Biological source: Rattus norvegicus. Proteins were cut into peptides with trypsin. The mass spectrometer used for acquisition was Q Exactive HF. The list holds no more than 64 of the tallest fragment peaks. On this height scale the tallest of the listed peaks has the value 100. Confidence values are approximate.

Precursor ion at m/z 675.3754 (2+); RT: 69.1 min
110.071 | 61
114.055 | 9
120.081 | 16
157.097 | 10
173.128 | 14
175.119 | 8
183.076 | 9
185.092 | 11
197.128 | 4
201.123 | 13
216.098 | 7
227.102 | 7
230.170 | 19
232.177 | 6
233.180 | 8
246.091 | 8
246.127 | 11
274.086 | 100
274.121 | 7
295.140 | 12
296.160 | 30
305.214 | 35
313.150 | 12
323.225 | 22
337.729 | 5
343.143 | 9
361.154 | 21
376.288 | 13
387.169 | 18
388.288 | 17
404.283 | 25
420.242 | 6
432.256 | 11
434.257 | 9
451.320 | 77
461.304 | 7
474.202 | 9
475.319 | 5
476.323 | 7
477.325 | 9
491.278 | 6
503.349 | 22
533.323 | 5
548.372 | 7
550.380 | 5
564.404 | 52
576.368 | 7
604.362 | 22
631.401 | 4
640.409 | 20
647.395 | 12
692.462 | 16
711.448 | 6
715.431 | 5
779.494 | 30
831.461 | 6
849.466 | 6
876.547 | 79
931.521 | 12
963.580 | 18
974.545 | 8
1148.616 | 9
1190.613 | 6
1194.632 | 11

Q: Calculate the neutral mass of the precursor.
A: 1348.736 Da, where the mass equals 2 times (m/z − 1.00728).

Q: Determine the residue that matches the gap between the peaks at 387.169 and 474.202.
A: The difference is 87.033, which corresponds to serine (S), residue mass 87.032.

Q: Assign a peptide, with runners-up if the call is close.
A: [Acetyl]-AC[Carbamidomethyl]LSPSQLK[TMTpro]
Confidence: high, 99%

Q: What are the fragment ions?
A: b1 114.055; a2 246.091; b2 274.086; internal PSQ-H2O 295.140; whole tag 305.214; internal PSQ 313.150; internal C[Carbamidomethyl]LS-H2O 343.143; internal C[Carbamidomethyl]LS 361.154; b3 387.169; y1 451.320; b4 474.202; y2 564.404; y3 692.462; y4 779.494; y5 876.547; y6 963.580

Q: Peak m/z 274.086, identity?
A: m/z 274.086 = b2; the first 2 residues (AC), charge 1+.

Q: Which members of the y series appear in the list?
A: y1, y2, y3, y4, y5 and y6.

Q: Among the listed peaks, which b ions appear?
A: b1, b2, b3 and b4.

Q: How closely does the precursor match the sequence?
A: Calculation gives m/z 675.3745, hence an error of +1.3 ppm.